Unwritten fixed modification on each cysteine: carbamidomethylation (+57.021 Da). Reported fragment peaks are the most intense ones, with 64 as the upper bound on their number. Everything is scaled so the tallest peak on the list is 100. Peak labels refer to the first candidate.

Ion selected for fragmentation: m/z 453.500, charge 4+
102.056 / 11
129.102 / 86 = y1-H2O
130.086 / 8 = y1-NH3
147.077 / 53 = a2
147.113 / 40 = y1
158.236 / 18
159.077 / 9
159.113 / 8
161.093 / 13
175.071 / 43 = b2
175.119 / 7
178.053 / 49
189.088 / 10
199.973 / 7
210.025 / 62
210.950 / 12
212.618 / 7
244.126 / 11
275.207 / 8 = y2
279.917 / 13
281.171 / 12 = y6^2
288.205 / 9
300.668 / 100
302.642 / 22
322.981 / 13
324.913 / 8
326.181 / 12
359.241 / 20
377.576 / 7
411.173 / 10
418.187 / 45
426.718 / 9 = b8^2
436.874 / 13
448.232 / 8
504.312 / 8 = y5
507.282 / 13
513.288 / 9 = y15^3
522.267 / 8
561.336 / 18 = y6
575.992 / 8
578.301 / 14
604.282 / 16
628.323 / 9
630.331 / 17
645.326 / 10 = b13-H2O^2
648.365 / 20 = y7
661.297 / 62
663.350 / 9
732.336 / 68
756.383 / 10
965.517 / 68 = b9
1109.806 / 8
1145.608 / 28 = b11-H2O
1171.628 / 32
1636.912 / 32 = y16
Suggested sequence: SSVGHIRDLPTSGSAAKK (prob. 0.99)
Formula: C76H131N25O26
Monoisotopic mass: 1809.9697 Da
Organism: Escherichia coli
Order not fixed by the main ion series: G4-D8, P10-T11, S14-A16

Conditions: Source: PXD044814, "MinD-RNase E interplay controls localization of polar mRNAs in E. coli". Species: Escherichia coli. Sample details: strain: chi1488 (minicell-producing); material: minicells (cell poles); extract: anti-GFP pull-down of MS2-GFP-bound RNA, on-bead tryptic digest. Digested with trypsin. Mass spectrometer used: Q Exactive Plus. The peak lists were processed by MaxQuant, which moves fragments of known charge to their 1+ m/z.